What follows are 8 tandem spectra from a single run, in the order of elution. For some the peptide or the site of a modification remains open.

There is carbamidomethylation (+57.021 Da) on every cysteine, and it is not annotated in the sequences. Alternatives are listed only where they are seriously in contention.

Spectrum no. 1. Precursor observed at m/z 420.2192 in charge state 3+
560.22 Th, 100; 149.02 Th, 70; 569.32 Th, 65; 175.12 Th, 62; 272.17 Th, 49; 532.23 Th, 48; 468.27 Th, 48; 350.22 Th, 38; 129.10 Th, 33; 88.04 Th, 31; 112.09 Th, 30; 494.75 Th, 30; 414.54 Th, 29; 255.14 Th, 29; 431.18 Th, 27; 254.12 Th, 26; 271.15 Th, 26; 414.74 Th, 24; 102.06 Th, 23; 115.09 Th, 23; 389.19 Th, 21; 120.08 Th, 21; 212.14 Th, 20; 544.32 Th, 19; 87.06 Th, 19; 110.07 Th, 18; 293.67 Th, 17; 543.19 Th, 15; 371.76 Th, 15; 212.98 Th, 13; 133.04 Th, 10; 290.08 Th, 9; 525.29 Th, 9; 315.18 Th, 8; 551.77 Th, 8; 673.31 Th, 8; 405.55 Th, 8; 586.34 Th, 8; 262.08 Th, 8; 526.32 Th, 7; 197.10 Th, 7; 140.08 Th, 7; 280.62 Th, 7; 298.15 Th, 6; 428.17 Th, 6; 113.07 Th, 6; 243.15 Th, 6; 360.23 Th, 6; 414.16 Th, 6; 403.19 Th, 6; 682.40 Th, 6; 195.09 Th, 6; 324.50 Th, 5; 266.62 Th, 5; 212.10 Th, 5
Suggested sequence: NRCEITGRPR
Estimated probability: 99%
Formula: C49H87N21O16S | Calculated mass: 1257.6360 Da | Error: -0.2 ppm
Peaks accounted for:
ion	m/z
y1	175.12
y2	272.17
y4²⁺	243.15
y5	586.34
y5²⁺	293.67
y6²⁺	350.22
y7²⁺	414.74
y8²⁺	494.75
b2	271.15
b3	431.18
b4	560.22
b4²⁺	280.62
b5	673.31
y2-NH3	255.14
y4-NH3	468.27
y5-NH3	569.32
y6-NH3	682.40
b2-NH3	254.12
b3-NH3	414.16
b4-NH3	543.19
a1	87.06
a3	403.19
a4	532.23
prec-NH3³⁺	414.54
internal CE-CO	262.08
internal CE	290.08
internal TGR	315.18
Imm-E	102.06
Imm-R-NH3	112.09
Imm-C(cam)	133.04

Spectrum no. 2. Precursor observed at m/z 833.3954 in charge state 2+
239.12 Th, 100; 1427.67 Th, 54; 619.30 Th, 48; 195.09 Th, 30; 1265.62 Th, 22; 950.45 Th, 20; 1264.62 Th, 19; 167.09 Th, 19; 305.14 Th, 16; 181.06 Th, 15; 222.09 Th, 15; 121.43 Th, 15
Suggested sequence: THYNLSPEEYREK
Estimated probability: 90%
Formula: C73H108N20O25 | Calculated mass: 1664.7794 Da | Error: -1.9 ppm
Peaks accounted for:
ion	m/z
y7	950.45
y10	1264.62
y11	1427.67
b2	239.12
y10 iso1	1265.62

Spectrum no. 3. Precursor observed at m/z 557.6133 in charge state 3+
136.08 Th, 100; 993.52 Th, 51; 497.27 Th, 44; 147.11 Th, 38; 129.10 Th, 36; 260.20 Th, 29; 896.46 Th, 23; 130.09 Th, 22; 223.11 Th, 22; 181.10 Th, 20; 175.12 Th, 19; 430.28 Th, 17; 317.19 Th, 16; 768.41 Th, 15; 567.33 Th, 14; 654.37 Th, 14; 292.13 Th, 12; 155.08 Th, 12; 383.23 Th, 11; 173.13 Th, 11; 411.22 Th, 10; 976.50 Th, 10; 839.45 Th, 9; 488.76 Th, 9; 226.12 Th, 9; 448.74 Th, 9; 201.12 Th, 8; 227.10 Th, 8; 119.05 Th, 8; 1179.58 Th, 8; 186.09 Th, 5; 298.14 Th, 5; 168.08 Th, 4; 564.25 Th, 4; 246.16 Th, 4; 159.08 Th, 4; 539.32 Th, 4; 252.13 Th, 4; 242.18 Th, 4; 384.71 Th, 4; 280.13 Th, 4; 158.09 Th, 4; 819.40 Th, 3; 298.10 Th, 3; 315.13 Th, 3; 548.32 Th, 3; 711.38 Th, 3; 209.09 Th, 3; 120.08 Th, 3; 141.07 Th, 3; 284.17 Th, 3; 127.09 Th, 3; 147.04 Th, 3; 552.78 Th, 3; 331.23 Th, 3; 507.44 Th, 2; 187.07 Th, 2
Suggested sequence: ISYQGEPGANSHLAAR
Estimated probability: 99%
Formula: C71H111N23O24 | Calculated mass: 1669.8172 Da | Error: +0.5 ppm
Peaks accounted for:
ion	m/z
y1	175.12
y2	246.16
y3	317.19
y4	430.28
y5	567.33
y5²⁺	284.17
y6	654.37
y7	768.41
y7²⁺	384.71
y8	839.45
y9	896.46
y9²⁺	448.74
y10	993.52
y10²⁺	497.27
y12	1179.58
b2	201.12
y1-NH3	158.09
y8-H2O²⁺	411.22
y10-NH3	976.50
y10-NH3²⁺	488.76
y11-H2O²⁺	552.78
a2	173.13
internal PG-CO	127.09
internal PG	155.08
internal GE-CO	159.08
internal QG	186.09
internal GE	187.07
internal EP-H2O	209.09
internal PGA	226.12
internal EP	227.10
internal YQ	292.13
internal QGE	315.13
internal PGANSH	564.25
Imm-Y	136.08

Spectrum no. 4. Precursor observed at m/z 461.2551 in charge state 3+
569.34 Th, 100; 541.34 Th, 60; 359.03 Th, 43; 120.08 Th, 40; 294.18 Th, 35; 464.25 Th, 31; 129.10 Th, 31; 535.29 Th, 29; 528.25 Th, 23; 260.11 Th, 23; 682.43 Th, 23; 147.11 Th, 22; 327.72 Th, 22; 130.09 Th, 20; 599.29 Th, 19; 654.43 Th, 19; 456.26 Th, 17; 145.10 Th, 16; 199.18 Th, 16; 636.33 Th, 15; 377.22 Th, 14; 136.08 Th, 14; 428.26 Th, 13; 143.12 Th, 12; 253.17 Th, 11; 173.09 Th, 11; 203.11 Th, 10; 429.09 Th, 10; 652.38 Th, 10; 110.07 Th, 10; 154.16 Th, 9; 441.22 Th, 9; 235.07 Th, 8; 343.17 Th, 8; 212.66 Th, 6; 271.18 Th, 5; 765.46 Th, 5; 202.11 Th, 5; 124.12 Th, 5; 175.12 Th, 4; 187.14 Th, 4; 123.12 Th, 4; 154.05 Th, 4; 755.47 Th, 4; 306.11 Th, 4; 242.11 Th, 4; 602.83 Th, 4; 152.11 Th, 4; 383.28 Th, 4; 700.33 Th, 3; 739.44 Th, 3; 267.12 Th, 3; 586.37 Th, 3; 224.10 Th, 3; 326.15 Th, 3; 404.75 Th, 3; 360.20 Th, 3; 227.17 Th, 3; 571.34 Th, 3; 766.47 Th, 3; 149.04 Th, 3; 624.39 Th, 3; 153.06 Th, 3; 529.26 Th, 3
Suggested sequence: IIRGELTASM(ox)FK
Estimated probability: 99%
Formula: C61H104N16O18S | Calculated mass: 1380.7435 Da | Error: -0.0 ppm
Peaks accounted for:
ion	m/z
y1	147.11
y2	294.18
y3	441.22
y4	528.25
y5	599.29
y6	700.33
b2	227.17
b3	383.28
b5	569.34
b6	682.43
y1-H2O	129.10
y1-NH3	130.09
y3-CH4SO	377.22
y4-CH4SO	464.25
y5-CH4SO	535.29
y6-CH4SO	636.33
b7-H2O	765.46
a2	199.18
a5	541.34
a6	654.43
internal ASM(ox)	306.11
internal RGE	343.17
internal IRGE	456.26
Imm-F	120.08

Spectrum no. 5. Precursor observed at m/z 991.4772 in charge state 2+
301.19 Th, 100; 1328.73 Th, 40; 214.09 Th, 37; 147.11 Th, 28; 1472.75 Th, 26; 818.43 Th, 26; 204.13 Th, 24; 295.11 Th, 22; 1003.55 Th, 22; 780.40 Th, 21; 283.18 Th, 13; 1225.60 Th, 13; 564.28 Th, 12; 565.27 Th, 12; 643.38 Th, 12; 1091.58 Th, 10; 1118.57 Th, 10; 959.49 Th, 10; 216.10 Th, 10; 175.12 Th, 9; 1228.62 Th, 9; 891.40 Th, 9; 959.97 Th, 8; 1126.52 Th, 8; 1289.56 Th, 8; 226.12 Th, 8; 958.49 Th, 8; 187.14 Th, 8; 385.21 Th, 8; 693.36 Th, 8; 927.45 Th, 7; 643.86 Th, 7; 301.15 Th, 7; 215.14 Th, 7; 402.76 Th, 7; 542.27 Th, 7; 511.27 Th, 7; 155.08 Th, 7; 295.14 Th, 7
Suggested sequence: FM(ox)SQPFHVAEVFTGSPGK
Estimated probability: 90%
Formula: C91H132N22O26S | Calculated mass: 1980.9404 Da | Error: -0.3 ppm
Peaks accounted for:
ion	m/z
y1	147.11
y2	204.13
y3	301.19
y7	693.36
y11	1091.58
y12	1228.62
y14	1472.75
b2	295.11
y3-H2O	283.18
b11-CH4SO	1225.60

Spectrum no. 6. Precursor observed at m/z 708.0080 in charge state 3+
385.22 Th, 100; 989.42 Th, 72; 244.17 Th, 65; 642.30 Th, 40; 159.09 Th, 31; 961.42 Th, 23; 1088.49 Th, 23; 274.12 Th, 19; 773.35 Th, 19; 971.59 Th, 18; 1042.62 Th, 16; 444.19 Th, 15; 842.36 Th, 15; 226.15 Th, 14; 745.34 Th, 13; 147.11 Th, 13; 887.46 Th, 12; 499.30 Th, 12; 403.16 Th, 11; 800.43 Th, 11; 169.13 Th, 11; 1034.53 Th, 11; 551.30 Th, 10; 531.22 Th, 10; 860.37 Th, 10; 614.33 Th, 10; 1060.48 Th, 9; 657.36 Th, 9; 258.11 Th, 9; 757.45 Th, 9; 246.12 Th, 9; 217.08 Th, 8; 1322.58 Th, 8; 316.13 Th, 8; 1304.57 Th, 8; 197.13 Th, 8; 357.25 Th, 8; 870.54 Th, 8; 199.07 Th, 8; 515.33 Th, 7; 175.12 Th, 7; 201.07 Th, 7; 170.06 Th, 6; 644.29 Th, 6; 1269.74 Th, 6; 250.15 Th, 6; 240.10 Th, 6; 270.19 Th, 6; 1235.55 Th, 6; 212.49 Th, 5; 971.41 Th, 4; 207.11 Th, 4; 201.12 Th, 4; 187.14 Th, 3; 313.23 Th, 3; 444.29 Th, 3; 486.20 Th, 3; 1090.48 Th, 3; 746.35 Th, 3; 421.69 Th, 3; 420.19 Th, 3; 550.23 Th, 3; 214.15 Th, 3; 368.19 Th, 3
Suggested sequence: RIDPCMSEVFSWEQIPK
Estimated probability: 99%
Formula: C94H144N24O28S2 | Calculated mass: 2121.0023 Da | Error: -0.1 ppm
Peaks accounted for:
ion	m/z
y1	147.11
y2	244.17
y3	357.25
y6	800.43
y7	887.46
y8	1034.53
b2	270.19
b3	385.22
b5	642.30
b6	773.35
b7	860.37
b8	989.42
b9	1088.49
b10	1235.55
b11	1322.58
y2-H2O	226.15
b3-NH3	368.19
b7-H2O	842.36
b7-H2O²⁺	421.69
b8-H2O	971.41
b8-H2O²⁺	486.20
b11-H2O	1304.57
a8	961.42
a9	1060.48
internal SE-H2O	199.07
internal SE	217.08
internal EQ-H2O	240.10
internal SW-CO	246.12
internal EQ	258.11
internal SW	274.12
internal WE	316.13
internal WEQ	444.19
internal SWEQ	531.22
internal FSWE	550.23
Imm-W	159.09

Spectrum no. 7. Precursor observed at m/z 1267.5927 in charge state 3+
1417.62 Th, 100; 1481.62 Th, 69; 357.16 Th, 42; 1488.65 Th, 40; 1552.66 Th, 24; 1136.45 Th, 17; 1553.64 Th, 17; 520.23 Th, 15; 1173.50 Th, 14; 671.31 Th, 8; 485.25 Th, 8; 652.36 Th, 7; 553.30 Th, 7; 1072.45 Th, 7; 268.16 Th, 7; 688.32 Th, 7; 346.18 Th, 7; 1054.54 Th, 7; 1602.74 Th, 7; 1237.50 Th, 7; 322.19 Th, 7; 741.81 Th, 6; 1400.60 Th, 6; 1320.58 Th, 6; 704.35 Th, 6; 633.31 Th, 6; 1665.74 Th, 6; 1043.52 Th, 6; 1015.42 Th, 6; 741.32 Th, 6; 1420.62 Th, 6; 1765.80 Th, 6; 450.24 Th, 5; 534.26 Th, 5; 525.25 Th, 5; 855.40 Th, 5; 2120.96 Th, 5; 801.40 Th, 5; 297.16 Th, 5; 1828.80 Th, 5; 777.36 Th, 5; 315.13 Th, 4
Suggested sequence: GALEYSIVVAATASDPAPMQYLAPFTGCTM(ox)GEYFR
Estimated probability: 90%
Formula: C170H254N40O53S3 | Calculated mass: 3799.7572 Da | Error: -0.2 ppm
Peaks accounted for:
ion	m/z
y2	322.19
y3	485.25
y5	671.31
y9	1136.45
y10	1237.50
y12	1481.62
y12²⁺	741.32
y13	1552.66
y14	1665.74
y15	1828.80
b5	534.26
y7-CH4SO	855.40
y10-CH4SO	1173.50
y12-CH4SO	1417.62
y18-CH4SO	2120.96
internal PFT	346.18
internal PMQ	357.16
internal PMQY	520.23
internal PAPMQ	525.25
y12²⁺ iso1	741.81

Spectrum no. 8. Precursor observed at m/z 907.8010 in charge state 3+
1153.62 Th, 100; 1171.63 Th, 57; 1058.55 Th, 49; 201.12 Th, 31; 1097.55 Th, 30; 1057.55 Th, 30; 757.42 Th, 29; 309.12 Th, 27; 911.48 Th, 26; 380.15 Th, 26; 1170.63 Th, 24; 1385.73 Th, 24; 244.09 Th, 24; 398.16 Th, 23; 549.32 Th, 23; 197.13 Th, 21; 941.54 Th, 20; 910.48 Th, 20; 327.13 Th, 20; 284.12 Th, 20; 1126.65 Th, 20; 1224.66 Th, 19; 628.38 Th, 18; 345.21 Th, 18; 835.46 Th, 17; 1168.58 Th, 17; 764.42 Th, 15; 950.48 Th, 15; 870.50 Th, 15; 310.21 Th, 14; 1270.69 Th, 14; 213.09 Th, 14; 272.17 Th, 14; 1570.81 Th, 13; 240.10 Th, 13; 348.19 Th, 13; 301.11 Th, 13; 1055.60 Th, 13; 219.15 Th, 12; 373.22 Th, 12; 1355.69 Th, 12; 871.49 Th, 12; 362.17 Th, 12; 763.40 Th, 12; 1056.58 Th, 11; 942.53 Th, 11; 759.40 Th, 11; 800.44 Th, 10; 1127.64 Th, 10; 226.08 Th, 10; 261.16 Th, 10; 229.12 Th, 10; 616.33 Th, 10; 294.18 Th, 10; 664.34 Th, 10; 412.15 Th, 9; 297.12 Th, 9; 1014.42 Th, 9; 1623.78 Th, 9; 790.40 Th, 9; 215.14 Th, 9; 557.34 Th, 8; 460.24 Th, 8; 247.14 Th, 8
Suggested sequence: (pyro)-QQSAMPVIFLTSKDEEIDELFGLK
Estimated probability: 60%
Peaks accounted for:
ion	m/z
y14	1623.78
b2	240.10
b3	327.13
b4	398.16
y20-H2O²⁺	1153.62
b3-H2O	309.12
b4-H2O	380.15
Probably co-isolated: DQGQDVLFFVDNIFR [z=2] - b2 244.09, b3 301.11, y4 549.32, y5 664.34, y6 763.40, y7 910.48, y8 1057.55, y9 1170.63

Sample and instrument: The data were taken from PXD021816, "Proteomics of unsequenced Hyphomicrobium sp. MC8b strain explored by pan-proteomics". The sample originates from Hyphomicrobium sp. MC8b. Cell pellets lysed in LDS buffer with bead beating; short SDS-PAGE, single gel band in-gel trypsin digestion; nanoLC C18 90-min gradient on Q Exactive HF, Top20 data-dependent HCD, label-free quantification. The protease here was trypsin. Which instrument? Q Exactive HF.